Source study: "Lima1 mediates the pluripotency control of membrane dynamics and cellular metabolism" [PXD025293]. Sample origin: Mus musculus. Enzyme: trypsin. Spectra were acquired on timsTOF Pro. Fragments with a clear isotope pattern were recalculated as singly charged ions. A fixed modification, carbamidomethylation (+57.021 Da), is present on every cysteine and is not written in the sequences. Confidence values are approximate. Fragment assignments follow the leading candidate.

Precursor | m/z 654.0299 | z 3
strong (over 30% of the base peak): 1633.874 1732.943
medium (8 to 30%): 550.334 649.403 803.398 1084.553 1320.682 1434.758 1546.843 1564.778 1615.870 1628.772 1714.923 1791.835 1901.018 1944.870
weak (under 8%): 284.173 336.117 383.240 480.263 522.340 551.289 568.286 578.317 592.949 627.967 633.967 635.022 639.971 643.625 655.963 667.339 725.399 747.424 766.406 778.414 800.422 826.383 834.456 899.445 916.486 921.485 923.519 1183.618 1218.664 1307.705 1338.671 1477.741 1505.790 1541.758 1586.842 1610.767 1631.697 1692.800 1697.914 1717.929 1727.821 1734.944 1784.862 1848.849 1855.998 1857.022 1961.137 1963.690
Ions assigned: 284.17 y2; 383.24 y3; 578.32 y15^3; 747.42 y6; 834.46 y7; 921.49 y8; 923.52 y16^2; 1084.55 y9; 1183.62 y10; 1320.68 y11; 1546.84 y13; 1615.87 y14-H2O; 1633.87 y14; 1714.92 y15-H2O; 1732.94 y15
Likeliest peptide: NIVSILHVYSSLNHVHK
Reliability: 99%
Mods: none
Chemical formula: C89H142N26O24
Calculated monoisotopic mass: 1959.0690 Da
Intensity explained: 48%
Backbone bonds with an ion: 12 of 16
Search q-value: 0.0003
Neutral mass: 1959.068 Da